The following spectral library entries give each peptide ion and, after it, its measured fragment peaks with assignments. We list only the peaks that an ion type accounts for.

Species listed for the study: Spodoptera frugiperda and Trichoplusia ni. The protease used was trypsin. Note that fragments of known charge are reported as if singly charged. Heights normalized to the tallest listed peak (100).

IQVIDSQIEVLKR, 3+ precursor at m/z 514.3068
175.12 62 y1
185.16 81 int VI-CO
200.14 20 y3-NH3^2+
201.12 16 int ID-CO
213.16 31 int VI
216.10 14 int SQ
225.12 24 b2-NH3
228.13 11 int QV
229.12 19 int ID
242.15 62 b2
303.21 12 y2
328.19 11 int VID
331.12 7 int DSQ
341.22 13 b3
444.21 7 int IDSQ
626.39 8 y5-H2O
644.41 65 y5
757.49 58 y6
868.53 14 y7-NH3
885.55 16 y7
972.58 56 y8
1069.59 21 y9-H2O
1087.61 100 y9
1200.70 31 y10
1299.76 8 y11
1409.81 14 y12-H2O
Certainty: firm

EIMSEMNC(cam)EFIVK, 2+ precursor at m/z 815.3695
120.08 10 F immonium
129.10 17 y1-H2O
130.09 13 y1-NH3
133.04 2 C(cam) immonium
147.11 25 y1
185.16 3 int IV-CO
189.09 3 int SE-CO
191.08 8 int MS-CO
199.07 9 int SE-H2O
201.07 13 int MS-H2O
213.16 2 int IV
215.14 100 a2
217.08 10 int SE
219.08 8 int MS
225.12 12 b2-H2O
228.17 3 y2-H2O
243.13 40 b2
246.09 2 int MN
246.18 17 y2
261.16 4 int FI
275.08 5 int NC(cam)
277.12 3 int EF
290.08 5 int C(cam)E
330.11 10 int MSE-H2O
348.12 8 int MSE
356.16 9 b3-H2O
359.27 9 y3
374.18 4 b3
404.12 8 int NC(cam)E
437.15 9 int C(cam)EF
443.19 3 b4-H2O
506.33 14 y4
535.16 4 int EMNC(cam)
550.23 2 int C(cam)EFI
551.19 9 int NC(cam)EF
635.38 6 y5
909.45 14 y7
1040.49 14 y8
1169.54 9 y9
1256.57 18 y10
1387.61 7 y11
Certainty: firm

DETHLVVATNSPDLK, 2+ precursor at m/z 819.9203
110.07 100 H immonium
129.10 25 y1-H2O
130.09 16 y1-NH3
147.11 31 y1
201.12 18 int DL-CO
211.12 7 int TH-CO
213.09 21 int PD
217.08 8 a2
223.16 12 int HL-CO
229.12 7 int DL
239.11 19 int TH
242.19 6 y2-H2O
245.08 13 b2
251.15 23 int HL
260.20 55 y2
300.12 11 int SPD
326.17 12 int PDL
350.22 7 int HLV
352.20 16 int THL
454.27 7 y4-H2O
455.19 29 a4
465.17 26 b4-H2O
472.28 60 y4
483.18 83 b4
559.31 21 y5
568.27 34 a5
578.25 7 b5-H2O
596.27 77 b5
667.34 6 a6
673.35 15 y6
695.34 51 b6
774.40 24 y7
794.40 24 b7
845.44 41 y8
865.44 13 b8
944.50 54 y9
1043.57 65 y10
1156.66 36 y11
1167.56 8 b11
Certainty: firm

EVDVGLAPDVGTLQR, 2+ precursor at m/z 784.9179
143.12 4 int GL-CO
171.11 7 int GL
175.12 20 y1
187.11 13 int VD-CO
201.12 24 a2
211.11 19 b2-H2O
213.09 8 int PD
214.16 19 int LQ-CO
215.10 8 int VD
229.12 8 b2
242.15 14 int LQ
270.18 5 int VGL
272.12 14 int DVG
326.13 34 b3-H2O
344.14 20 b3
385.21 7 int DVGL
397.21 10 int LAPD
425.20 7 b4-H2O
482.22 16 b5-H2O
500.23 5 b5
574.33 10 y5
673.40 56 y6
788.43 6 y7
868.46 5 y8-NH3
885.48 100 y8
956.51 51 y9
1069.60 17 y10
1126.62 58 y11
1225.69 7 y12
1340.72 6 y13
Certainty: firm